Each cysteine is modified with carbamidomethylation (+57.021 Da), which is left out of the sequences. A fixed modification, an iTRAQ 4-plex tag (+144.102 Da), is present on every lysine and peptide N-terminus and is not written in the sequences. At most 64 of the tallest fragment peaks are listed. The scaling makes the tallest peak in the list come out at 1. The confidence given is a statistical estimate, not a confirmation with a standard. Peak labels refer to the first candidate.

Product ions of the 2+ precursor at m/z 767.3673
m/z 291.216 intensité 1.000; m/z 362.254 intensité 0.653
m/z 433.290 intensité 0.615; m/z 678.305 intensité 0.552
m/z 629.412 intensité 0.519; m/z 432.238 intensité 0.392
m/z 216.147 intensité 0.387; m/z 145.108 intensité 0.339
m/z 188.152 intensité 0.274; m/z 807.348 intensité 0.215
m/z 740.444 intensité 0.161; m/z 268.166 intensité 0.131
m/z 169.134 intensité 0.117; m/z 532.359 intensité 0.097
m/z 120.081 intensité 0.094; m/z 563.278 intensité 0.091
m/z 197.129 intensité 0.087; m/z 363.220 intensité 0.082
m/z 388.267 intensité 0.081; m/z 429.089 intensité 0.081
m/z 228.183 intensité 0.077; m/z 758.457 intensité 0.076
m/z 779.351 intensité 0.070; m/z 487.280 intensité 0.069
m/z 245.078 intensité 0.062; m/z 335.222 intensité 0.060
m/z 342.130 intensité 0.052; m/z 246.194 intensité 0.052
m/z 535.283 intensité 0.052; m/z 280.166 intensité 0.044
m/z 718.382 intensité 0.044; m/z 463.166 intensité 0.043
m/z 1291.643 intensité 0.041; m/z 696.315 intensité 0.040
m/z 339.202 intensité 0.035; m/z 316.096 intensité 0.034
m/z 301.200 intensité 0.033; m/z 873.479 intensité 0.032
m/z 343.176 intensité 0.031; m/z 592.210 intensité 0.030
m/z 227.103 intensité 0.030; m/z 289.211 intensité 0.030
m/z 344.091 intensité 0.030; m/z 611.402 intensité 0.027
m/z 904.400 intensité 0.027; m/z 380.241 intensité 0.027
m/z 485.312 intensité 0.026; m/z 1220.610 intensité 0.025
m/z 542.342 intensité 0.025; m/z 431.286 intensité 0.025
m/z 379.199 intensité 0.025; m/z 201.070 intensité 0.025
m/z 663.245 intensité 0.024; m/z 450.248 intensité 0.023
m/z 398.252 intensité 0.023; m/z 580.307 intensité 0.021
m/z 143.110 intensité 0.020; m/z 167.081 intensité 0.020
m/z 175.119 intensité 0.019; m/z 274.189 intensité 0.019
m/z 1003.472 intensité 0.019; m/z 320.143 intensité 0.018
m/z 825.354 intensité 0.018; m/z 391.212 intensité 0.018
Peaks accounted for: 291.216 is y1 | 362.254 is y2 | 433.290 is y3 | 532.359 is y4 | 629.412 is y5 | 758.457 is y6 | 873.479 is y7 | 216.147 is b1 | 363.220 is b2 | 274.189 is y1-NH3 | 740.444 is y6-H2O | 1220.610 is y10-H3PO4 | 432.238 is b3-H3PO4 | 563.278 is b4-H3PO4 | 678.305 is b5-H3PO4 | 807.348 is b6-H3PO4 | 904.400 is b7-H3PO4 | 1003.472 is b8-H3PO4 | 188.152 is a1 | 335.222 is a2 | 718.382 is precursor-H3PO4++ | 169.134 is int(PV-CO) | 197.129 is int(PV) | 227.103 is int(EP) | 245.078 is int(DE) | 268.166 is int(PVA) | 339.202 is int(PVAA) | 342.130 is int(DEP) | 120.081 is F immonium
Top hit: AFS(+79.97)MDEPVAAK (prob. 0.99)
Mods: phosphorylation on S3
Theoretical neutral mass: 1532.7190 Da
Error: +0.7 ppm
Share of listed intensity explained: 79%
Bonds covered: 9 of 10
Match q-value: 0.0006
Source protein: G-protein coupled receptor family C group 5 member C (GPRC5C, Q9NQ84)
Residues: 342-352
Species: Homo sapiens
Neutral mass: 1532.720 Da
Order taken from the database: S3-M4

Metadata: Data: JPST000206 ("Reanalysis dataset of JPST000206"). Sampled organism(s): Homo sapiens. Experimental condition: strain: HCT116; material: cells; extract: IMAC phosphopeptide enrichment; itraq mix: metastatic clone (116, 117) and non-metastatic parent clone (114, 115). The digestion used trypsin. Instrument = LTQ Orbitrap Velos.